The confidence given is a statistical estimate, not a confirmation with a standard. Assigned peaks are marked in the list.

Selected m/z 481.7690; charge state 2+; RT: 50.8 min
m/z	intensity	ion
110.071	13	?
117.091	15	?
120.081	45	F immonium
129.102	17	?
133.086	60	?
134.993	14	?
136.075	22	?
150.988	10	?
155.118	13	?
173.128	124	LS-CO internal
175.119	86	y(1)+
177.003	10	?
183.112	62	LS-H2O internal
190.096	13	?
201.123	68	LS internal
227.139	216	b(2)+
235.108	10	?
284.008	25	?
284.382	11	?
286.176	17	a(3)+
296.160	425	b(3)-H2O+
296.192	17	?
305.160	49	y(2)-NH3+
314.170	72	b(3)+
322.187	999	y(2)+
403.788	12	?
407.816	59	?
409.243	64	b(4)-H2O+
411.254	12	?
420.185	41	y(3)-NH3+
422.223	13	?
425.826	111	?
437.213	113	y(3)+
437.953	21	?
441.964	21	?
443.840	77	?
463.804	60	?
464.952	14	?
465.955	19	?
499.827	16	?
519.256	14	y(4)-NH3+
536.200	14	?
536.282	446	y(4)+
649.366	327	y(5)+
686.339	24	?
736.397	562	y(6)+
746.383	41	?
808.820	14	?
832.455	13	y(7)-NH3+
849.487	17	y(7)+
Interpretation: [+42.0106]-ALSIVDFR
Certainty: 0.99
Lower-ranked matches: none found
Modifications: acetylation on the N-terminus | Calculated monoisotopic mass: 961.5233 Da | Precursor error: +0.2 ppm | Matched intensity: 83% | Measured neutral mass: 961.523 Da | Order not fixed by the main ion series: none

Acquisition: The sample was taken from Homo sapiens. Fragment ions were generated by HCD.